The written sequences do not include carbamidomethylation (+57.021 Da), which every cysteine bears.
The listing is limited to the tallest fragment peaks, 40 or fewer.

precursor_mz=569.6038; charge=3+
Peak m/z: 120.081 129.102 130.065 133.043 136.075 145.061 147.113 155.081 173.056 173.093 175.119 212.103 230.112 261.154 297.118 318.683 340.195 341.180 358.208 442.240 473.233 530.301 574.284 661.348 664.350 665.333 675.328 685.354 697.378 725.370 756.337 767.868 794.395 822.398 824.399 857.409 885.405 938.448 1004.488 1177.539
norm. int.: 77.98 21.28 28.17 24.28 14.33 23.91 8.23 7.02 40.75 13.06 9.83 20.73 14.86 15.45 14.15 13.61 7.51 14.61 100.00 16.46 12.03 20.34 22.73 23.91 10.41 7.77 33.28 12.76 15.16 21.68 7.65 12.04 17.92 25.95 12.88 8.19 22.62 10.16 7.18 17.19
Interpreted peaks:
y1 +K	147.113
y2 +N	261.154
y3 +P	358.208
y4 +D	473.233
y5 +T	574.284
y6 +T	675.328
y7 +F	822.398
y12++	767.868
b1 +[Carbamyl]-E	173.056
b3 +LR	442.240
b5 +PW	725.370
b6 +C	885.405
y1-H2O	129.102
y3-H2O	340.195
y3-NH3	341.180
a1	145.061
a5	697.378
a6	857.409
int PN	212.103
imm(F)	120.081
imm(C(cam))	133.043
Sequence: [Carbamyl]-ELRPWCFTTDPNK [90%]
Mods: carbamylation on the N-terminus; Chemical formula: C75H111N21O23S; Precursor mass error: +0.8 ppm; Share of listed intensity explained: 67%; Cleavages seen: 10 of 12; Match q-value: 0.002; Observed mass: 1705.790 Da

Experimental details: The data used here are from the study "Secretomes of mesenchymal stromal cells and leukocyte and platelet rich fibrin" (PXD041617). Derived from Homo sapiens. The sample: material: L-PRF conditioned medium; extract: conditioned medium, 3 kDa ultrafiltration. Proteolysis was carried out with trypsin. Peptides were fragmented with HCD and the spectra were recorded on LTQ Orbitrap Elite.